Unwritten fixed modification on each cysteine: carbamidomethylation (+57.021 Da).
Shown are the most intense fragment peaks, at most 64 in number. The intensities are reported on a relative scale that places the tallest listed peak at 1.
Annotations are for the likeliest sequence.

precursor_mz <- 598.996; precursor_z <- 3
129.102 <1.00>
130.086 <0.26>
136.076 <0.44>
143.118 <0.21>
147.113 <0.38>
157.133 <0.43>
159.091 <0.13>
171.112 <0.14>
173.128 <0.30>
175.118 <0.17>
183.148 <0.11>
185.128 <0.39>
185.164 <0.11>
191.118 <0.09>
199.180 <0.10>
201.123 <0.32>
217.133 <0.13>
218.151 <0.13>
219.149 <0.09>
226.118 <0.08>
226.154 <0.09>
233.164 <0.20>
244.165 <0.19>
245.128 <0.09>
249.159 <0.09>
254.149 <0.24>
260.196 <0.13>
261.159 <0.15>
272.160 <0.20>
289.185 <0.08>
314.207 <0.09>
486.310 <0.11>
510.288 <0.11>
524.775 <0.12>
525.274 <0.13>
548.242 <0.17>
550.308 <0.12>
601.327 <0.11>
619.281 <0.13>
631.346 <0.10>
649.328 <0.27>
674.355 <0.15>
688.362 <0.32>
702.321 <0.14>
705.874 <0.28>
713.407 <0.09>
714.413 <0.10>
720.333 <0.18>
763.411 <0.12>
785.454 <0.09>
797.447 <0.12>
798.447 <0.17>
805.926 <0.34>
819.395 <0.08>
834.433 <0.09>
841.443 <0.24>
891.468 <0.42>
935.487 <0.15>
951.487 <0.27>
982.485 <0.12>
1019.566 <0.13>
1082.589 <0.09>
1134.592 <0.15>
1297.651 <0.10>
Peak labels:
mz,ion
129.102,y1-H2O
130.086,y1-NH3
136.076,imm(Y)
147.113,y1
157.133,a2
185.128,b2
201.123,y2-NH3
218.151,y2
244.165,a3
254.149,b3-H2O
272.160,b3
289.185,y3
314.207,internal SLL
510.288,y10 2+
550.308,y5
649.328,y12 2+
705.874,y13 2+
763.411,y7
805.926,y15 2+
834.433,y8
841.443,y16 2+
891.468,y9
1019.566,y10
1134.592,y11
1297.651,y12
Leading candidate: IASLLYDKGANVNFAAK [99%]
Modified residues: none | Elemental formula: C82H131N21O24 | Calculated monoisotopic mass: 1793.9676 Da | Backbone bonds with an ion: 14 of 16 | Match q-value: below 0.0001 | Measured neutral mass: 1793.966 Da

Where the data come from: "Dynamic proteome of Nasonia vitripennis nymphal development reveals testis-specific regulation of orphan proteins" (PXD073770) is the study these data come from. Sample from Nasonia vitripennis. Tissues crushed in liquid nitrogen, lysed in PBS with 0.1% SDS and protease inhibitors; 15 µg short-run SDS-PAGE, single band in-gel reduced, alkylated, trypsin-digested; label-free nanoLC-MS/MS on Q Exactive HF. Peptides were generated by digestion with trypsin. MS used: Q Exactive HF.